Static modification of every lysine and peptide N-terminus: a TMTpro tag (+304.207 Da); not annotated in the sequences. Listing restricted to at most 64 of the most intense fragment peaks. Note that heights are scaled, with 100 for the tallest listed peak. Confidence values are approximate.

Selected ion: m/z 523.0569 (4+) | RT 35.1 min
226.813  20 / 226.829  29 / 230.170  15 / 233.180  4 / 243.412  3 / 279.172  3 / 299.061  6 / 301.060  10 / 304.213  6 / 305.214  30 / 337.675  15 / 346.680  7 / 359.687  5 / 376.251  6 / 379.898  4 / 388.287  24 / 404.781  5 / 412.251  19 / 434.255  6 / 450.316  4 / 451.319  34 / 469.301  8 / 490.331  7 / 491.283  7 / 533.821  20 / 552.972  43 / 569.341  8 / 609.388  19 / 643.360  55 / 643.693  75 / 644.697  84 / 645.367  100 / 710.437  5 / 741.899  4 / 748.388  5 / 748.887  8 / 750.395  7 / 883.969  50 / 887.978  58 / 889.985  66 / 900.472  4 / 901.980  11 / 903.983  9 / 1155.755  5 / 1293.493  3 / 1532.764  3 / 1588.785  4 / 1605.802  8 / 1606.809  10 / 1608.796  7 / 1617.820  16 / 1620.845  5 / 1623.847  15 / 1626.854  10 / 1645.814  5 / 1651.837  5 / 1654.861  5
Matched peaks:
y1 451.319
y2++ 304.213
y4++ 412.251
b1 376.251
b2++ 404.781
b3++ 469.301
b4++ 533.821
b5++ 569.341
b8++ 741.899
cleaved tag 305.214
Candidate: AKEEAESERK [0.90]
Theoretical neutral mass: 2088.1997 Da
Error: -0.6 ppm
Share of listed intensity explained: 14%
Backbone bonds with an ion: 8 of 9
Protein match: Uncharacterized protein (Bd2697, Q6MJS2)
Protein's organism: Bdellovibrio bacteriovorus
Precursor neutral mass: 2088.198 Da

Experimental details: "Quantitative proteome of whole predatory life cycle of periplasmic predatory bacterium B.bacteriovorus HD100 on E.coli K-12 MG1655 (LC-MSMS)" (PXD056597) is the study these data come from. The sample comes from Bdellovibrio bacteriovorus HD100. The sample: strain: HD100 and K-12 MG1655; material: cell pellet; genotype: wild type; medium: Ca/HEPES buffer. The peptides come from proteins digested with trypsin. The data come from Orbitrap Fusion Lumos.